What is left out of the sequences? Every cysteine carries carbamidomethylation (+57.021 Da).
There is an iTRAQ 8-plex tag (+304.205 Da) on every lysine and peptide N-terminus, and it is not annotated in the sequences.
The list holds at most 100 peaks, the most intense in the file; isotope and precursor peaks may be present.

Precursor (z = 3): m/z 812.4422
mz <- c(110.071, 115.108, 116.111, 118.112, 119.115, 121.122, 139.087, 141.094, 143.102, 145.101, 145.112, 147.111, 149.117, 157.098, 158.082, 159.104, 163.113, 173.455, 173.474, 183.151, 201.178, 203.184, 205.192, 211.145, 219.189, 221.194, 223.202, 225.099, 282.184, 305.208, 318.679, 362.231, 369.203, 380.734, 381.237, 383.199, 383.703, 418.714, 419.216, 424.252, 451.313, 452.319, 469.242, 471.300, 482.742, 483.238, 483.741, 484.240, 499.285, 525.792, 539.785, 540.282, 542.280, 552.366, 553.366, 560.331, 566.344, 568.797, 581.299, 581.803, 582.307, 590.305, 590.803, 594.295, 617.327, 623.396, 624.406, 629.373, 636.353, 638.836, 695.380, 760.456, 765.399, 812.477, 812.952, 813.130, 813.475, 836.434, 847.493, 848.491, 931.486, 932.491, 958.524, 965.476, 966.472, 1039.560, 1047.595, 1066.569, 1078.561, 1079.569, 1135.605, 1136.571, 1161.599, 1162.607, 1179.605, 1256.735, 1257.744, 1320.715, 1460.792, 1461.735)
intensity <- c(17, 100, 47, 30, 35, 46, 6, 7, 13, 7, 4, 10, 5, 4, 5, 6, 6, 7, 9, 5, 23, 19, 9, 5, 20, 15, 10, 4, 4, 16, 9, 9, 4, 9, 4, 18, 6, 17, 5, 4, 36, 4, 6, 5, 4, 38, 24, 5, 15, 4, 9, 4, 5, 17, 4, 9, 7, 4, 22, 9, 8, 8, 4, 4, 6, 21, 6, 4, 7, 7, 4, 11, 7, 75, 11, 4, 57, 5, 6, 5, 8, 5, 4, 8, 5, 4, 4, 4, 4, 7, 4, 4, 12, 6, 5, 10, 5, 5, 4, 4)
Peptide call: GHHEAELTPLAQSHATK (0.99)
Modifications: only the fixed ones | Monoisotopic mass: 2434.3178 Da | Observed mass: 2434.305 Da | Order not fixed by the main ion series: none
Peaks accounted for:
451.31,y1
552.37,y2
623.40,y3
760.46,y4
380.73,y4^2
847.49,y5
424.25,y5^2
1256.74,y9
362.23,b1
499.29,b2
636.35,b3
318.68,b3^2
765.40,b4
383.20,b4^2
836.43,b5
418.71,b5^2
965.48,b6
483.24,b6^2
1078.56,b7
539.79,b7^2
1179.61,b8
590.31,b8^2
638.84,b9^2
695.38,b10^2
1460.79,b11
958.52,y6-NH3
1161.60,b8-H2O
581.30,b8-H2O^2
471.30,a2
183.15,int. PL-CO
211.15,int. PL
225.10,int. SH
110.07,imm. H
115.11,reporter
116.11,reporter
118.11,reporter
119.12,reporter
121.12,reporter
381.24,y4^2 iso1
383.70,b4^2 iso1
419.22,b5^2 iso1
452.32,y1 iso1
483.74,b6^2 iso1
484.24,b6^2 iso2
540.28,b7^2 iso1
553.37,y2 iso1
581.80,b8-H2O^2 iso1
582.31,b8-H2O^2 iso2
590.80,b8^2 iso1
848.49,y5 iso1
966.47,b6 iso1
1162.61,b8-H2O iso1
1257.74,y9 iso1

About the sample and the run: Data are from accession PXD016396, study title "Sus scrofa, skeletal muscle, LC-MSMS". Taxonomy: Sus scrofa domesticus. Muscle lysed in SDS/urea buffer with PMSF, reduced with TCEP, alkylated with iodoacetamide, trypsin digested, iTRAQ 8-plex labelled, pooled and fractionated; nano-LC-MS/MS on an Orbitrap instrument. Recorded for this sample: run type: fraction series; strain: Duroc x Landrace x Large White crossbred; material: longissimus dorsi skeletal muscle; multiplexed diets: control (1.31% lysine), lysine deficiency (0.83% lysine), lysine rescue, pooled reference; fraction: 10. The proteins had been digested by trypsin. The spectra come from Orbitrap Fusion, and fragmentation was by HCD.